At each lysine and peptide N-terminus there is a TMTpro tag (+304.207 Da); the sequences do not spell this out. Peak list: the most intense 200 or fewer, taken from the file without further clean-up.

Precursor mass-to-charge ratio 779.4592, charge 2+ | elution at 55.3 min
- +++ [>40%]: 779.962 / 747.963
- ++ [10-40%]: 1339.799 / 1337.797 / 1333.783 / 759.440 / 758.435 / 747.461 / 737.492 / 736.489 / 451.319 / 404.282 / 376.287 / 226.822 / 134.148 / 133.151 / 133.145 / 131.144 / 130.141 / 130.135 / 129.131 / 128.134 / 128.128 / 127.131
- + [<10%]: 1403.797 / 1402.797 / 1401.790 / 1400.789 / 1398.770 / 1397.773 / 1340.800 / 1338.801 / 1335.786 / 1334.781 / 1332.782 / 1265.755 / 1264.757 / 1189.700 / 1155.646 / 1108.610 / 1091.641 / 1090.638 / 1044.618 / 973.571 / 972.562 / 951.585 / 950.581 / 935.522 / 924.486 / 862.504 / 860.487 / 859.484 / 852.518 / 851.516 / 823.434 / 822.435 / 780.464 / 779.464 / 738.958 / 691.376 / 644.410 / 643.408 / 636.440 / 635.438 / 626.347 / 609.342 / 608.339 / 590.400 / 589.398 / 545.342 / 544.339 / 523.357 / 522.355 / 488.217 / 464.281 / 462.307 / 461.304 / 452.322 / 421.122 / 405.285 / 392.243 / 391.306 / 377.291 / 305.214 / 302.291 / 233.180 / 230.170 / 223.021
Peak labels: tag reporter = 127.131; tag reporter = 128.128; tag reporter = 128.134; tag reporter = 129.131; tag reporter = 130.135; tag reporter = 130.141; tag reporter = 131.144; tag reporter = 133.145; tag reporter = 133.151; tag reporter = 134.148; tag ion = 305.214; a1 = 376.287; a1 iso1 = 377.291; b1 = 404.282; b1 iso1 = 405.285; y1 = 451.319; y1 iso1 = 452.322; b2 = 461.304; b2 iso1 = 462.307; y2 = 522.355; y2 iso1 = 523.357; b3-CH4SO = 544.339; b3-CH4SO iso1 = 545.342; b3 = 608.339; b3 iso1 = 609.342; y3 = 635.438; y3 iso1 = 636.440; b4-CH4SO = 643.408; y4 = 736.489; y4 iso1 = 737.492; precursor-CH4SO²⁺ = 747.461; b5-CH4SO = 758.435; b5-CH4SO iso1 = 759.440; precursor²⁺ = 779.464; b5 = 822.435; b5 iso1 = 823.434; y5 = 851.516; y5 iso1 = 852.518; b6-CH4SO = 859.484; b6-CH4SO iso1 = 860.487; y6 = 950.581; y6 iso1 = 951.585; b7-CH4SO = 972.562; y8-CH4SO = 1090.638
Proposed sequence: VGM[Oxidation]VN[Deamidated]TLAK (confidence 99%)
Formula: C56[13C]14H122N12[15N]4O20S; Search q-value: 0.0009; Organism: Bdellovibrio bacteriovorus

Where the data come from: Proteins were subjected to digestion with trypsin. The spectra were recorded on Orbitrap Fusion Lumos.